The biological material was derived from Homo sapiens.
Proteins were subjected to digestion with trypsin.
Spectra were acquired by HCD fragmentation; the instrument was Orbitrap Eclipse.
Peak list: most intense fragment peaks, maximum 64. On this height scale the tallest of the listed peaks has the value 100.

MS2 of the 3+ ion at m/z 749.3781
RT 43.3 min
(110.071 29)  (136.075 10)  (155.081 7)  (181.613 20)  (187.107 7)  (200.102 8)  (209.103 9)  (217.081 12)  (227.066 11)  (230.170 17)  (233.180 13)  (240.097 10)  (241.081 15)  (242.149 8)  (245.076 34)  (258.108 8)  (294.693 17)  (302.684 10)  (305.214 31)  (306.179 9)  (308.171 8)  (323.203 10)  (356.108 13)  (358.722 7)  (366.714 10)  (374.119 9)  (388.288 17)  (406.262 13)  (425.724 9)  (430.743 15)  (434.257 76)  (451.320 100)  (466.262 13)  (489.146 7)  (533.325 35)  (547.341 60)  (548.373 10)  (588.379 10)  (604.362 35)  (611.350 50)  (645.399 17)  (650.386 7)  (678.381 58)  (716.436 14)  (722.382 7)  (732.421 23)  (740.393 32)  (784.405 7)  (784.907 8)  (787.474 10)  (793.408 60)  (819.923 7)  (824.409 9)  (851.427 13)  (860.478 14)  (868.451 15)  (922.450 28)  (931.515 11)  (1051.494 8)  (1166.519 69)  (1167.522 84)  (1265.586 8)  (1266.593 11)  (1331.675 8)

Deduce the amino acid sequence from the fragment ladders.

The precursor, m/z 749.3781 with charge state 3+, has neutral mass 2245.112 Da.

y ladder (C-terminus first), start = water + proton (19.018):
y1 451.320: +432.302 = K(+304.21)
y2 611.350: +160.030 = C(+57.02)
y3 740.393: +129.043 = E
y4 868.451: +128.058 = Q
The whole peptide (MH+) lies 1377.67 above the last y ion, matching a gap, not read here

b series, N-terminal end first, starting from the mass of a proton (1.007):
b1 434.257: +433.250 = E with the terminal +304.21
b2 547.341: +113.084 = L/I
b3 678.381: +131.040 = M
b4 793.408: +115.027 = D
b5 922.450: +129.042 = E
b6 1051.494: +129.044 = E
b7 1166.519: +115.025 = D
b8 1265.586: +99.067 = V

Given the precursor mass, the b ion at 1265.586 and the y ion at 868.451 break bonds that are 113.09 apart: L/I

The spectrum is assigned to [TMTpro]-ELMDEEDVLQEC[Carbamidomethyl]K[TMTpro], calculated mass 2245.110 Da. Note that the steps do not separate L from I.

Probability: 0.99
Fragment matches: 451.320 y1 +K[TMTpro], 611.350 y2 +C[Carbamidomethyl], 306.179 y2²⁺, 740.393 y3 +E, 868.451 y4 +Q, 434.257 b1 +[TMTpro]-E, 547.341 b2 +L, 678.381 b3 +M, 793.408 b4 +D, 922.450 b5 +E, 1051.494 b6 +E, 1166.519 b7 +D, 1265.586 b8 +V, 722.382 y3-H2O, 851.427 y4-NH3, 425.724 y4-H2O²⁺, 406.262 a1, 650.386 a3, 217.081 internal DE-CO, 227.066 internal DE-H2O, 240.097 internal QE-H2O, 242.149 internal LQ, 245.076 internal DE, 258.108 internal QE, 356.108 internal DEE-H2O, 374.119 internal DEE, 489.146 internal DEED, 305.214 tag ion, 1167.522 b7 M+1, 1266.593 b8 M+1